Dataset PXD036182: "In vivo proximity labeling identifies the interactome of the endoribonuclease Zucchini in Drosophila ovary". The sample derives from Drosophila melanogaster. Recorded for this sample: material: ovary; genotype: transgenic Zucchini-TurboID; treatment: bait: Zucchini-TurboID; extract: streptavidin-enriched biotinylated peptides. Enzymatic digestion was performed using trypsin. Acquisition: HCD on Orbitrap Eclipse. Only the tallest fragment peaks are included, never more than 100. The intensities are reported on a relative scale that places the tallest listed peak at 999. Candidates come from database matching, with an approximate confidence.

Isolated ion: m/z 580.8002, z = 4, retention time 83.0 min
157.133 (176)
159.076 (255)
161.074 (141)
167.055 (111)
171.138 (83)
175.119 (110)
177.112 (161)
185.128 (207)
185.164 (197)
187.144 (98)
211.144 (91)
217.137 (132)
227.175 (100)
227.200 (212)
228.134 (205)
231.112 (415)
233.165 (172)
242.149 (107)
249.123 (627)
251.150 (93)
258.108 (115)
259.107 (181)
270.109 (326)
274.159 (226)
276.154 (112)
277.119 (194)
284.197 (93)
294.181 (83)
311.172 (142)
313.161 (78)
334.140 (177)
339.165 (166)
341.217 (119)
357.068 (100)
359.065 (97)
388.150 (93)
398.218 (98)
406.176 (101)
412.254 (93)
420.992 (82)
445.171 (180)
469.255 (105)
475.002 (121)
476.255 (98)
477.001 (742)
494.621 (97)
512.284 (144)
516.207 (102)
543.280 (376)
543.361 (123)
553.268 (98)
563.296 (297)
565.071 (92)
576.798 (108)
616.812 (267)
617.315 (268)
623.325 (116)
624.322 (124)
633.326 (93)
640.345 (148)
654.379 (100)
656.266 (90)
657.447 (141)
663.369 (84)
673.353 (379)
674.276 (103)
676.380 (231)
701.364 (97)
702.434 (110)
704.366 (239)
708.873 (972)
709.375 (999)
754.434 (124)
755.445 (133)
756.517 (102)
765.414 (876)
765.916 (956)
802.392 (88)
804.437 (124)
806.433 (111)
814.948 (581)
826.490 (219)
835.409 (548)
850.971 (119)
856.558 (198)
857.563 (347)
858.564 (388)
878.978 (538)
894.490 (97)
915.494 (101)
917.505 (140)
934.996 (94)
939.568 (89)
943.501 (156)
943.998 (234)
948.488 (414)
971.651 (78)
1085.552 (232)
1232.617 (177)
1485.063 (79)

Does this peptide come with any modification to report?
None to report.

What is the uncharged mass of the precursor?
2319.172 Da; that is (m/z − 1.00728) times 4.

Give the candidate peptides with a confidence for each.
GTEFEGAVIALFHLMATRNDK
Assignment confidence: 99%

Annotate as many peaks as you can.
159.076 [b2]; 228.134 [internal-GAV]; 258.108 [internal-EGA]; 270.109 [b3-H2O]; 284.197 [internal-AVI]; 334.140 [internal-FEG]; 341.217 [internal-GAVI]; 398.218 [internal-LFH]; 469.255 [internal-ALFH]; 543.280 [y9++]; 616.812 [y10++]; 617.315 [y10++ iso1]; 633.326 [y5]; 673.353 [y11++]; 674.276 [b7-H2O]; 704.366 [y6]; 708.873 [y12++]; 709.375 [y12++ iso1]; 765.414 [y13++]; 765.916 [y13++ iso1]; 806.433 [y14-NH3++]; 814.948 [y14++]; 835.409 [y7]; 878.978 [y16++]; 943.501 [y17++]; 943.998 [y17++ iso1]; 948.488 [y8]; 1085.552 [y9]; 1232.617 [y10]
Apparently also in the isolation window: RPFVIAAALQLGMSLR (3+), giving 175.119 [y1]; 563.296 [y5]; 676.380 [y6]; 804.437 [y7]; 826.490 [b8]